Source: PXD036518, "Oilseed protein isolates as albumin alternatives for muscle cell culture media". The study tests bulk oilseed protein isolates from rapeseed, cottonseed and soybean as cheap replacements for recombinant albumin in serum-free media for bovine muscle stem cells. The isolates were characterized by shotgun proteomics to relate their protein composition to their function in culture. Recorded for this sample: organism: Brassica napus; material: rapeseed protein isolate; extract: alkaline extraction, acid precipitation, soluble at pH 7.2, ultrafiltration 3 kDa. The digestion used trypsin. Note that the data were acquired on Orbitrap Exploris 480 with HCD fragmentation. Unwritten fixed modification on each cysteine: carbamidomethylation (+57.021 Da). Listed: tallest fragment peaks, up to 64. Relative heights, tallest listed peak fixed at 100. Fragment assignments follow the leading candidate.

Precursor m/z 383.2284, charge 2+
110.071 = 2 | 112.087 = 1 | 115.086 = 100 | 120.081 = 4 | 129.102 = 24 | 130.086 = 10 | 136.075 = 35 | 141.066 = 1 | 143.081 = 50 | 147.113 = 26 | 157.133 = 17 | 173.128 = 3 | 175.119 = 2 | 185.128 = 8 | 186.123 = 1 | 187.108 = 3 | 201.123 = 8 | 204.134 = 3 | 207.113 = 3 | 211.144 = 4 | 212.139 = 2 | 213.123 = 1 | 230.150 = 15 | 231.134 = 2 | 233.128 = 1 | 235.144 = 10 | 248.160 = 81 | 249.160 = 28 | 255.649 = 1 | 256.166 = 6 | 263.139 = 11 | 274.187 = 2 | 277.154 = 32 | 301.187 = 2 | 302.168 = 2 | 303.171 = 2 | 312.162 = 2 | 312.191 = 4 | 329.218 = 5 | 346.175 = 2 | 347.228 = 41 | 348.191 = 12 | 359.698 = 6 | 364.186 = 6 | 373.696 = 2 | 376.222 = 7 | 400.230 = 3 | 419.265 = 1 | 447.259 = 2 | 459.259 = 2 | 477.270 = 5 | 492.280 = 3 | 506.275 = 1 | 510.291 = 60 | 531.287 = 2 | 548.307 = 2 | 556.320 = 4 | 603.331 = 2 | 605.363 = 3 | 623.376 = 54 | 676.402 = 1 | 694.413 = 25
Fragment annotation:
ion	m/z
y1+	147.113
y4+	510.291
y4++	255.649
y5+	623.376
y5++	312.191
y6+	694.413
b2+	143.081
b3+	256.166
y1-H2O+	129.102
y1-NH3+	130.086
y4-H2O+	492.280
y5-H2O+	605.363
y6-H2O+	676.402
a2+	115.086
AI-CO internal	157.133
IS-CO internal	173.128
AI internal	185.128
IS internal	201.123
YL-CO internal	249.160
YL internal	277.154
ISY-H2O internal	346.175
ISY internal	364.186
ISYL internal	477.270
Imm-Y	136.075
Best candidate: AAISYLK
Match confidence: 0.25
Could also be: AAISYIK - 0.25; AALSYLK - 0.25; AAIYSLK - 0.05; other - 0.20
Precursor neutral mass: 764.442 Da